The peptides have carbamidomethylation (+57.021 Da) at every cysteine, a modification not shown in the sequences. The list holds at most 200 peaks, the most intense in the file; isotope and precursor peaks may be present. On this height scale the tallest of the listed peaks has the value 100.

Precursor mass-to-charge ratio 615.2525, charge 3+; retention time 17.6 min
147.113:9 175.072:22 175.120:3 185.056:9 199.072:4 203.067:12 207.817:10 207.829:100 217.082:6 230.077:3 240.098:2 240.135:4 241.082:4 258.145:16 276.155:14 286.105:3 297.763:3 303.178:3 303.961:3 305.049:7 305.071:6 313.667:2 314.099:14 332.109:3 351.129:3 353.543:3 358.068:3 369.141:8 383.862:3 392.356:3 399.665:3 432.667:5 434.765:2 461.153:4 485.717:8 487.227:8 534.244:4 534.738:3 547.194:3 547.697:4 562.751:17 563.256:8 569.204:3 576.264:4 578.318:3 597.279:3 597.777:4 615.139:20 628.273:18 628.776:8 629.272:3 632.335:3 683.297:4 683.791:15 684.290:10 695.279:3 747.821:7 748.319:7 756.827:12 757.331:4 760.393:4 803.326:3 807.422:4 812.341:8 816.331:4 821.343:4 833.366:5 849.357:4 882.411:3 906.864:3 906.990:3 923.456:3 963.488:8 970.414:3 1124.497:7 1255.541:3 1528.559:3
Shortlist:
1. DSEEQMGPHQEANDEK | secure, 99%
Formula: C72H110N22O33S | Calculated monoisotopic mass: 1842.7326 Da | Matched intensity: 50% | Backbone bonds with an ion: 11 of 15 | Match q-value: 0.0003 | Organism: Mus musculus | Specificity: one end was not made by the enzyme
Explained peaks:
| m/z | ion |
|---|---|
| 147.113 | y1+ |
| 175.072 | a2+ |
| 185.056 | b2-H2O+ |
| 199.072 | internal-SE-H2O |
| 203.067 | b2+ |
| 217.082 | internal-SE |
| 230.077 | internal-ND |
| 258.145 | y2-H2O+ |
| 276.155 | y2+ |
| 314.099 | b3-H2O+ |
| 332.109 | b3+ |
| 461.153 | b4+ |
| 485.717 | y8++ |
| 534.244 | y9++ |
| 562.751 | y10++ |
| 563.256 | internal-PHQEA |
| 576.264 | y5+ |
| 628.273 | y11++ |
| 628.776 | y11++ isotope |
| 629.272 | y11++ 2nd isotope |
| 683.297 | y12-H2O++ |
| 683.791 | y12-NH3++ |
| 684.290 | y12-NH3++ isotope |
| 747.821 | y13-H2O++ |
| 748.319 | y13-H2O++ isotope |
| 756.827 | y13++ |
| 757.331 | y13++ isotope |
| 812.341 | y14-H2O++ |
| 816.331 | y7-NH3+ |
| 821.343 | y14++ |
| 833.366 | y7+ |
| 970.414 | y8+ |
| 1124.497 | y10+ |
| 1255.541 | y11+ |

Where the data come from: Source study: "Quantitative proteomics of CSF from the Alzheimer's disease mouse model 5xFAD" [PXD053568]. Sample: Mus musculus. The study tests how amyloid pathology in the 5xFAD Alzheimer's disease mouse model changes the cerebrospinal fluid proteome, using an improved CSF collection method. CSF from 7-month-old 5xFAD mice and wild-type littermates (n = 5 each) was analysed by label-free LC-MS/MS with both data-dependent and data-independent acquisition. Recorded for this sample: material: cerebrospinal fluid. For digestion, trypsin was used. Fragmentation: HCD; instrument: Q Exactive HF.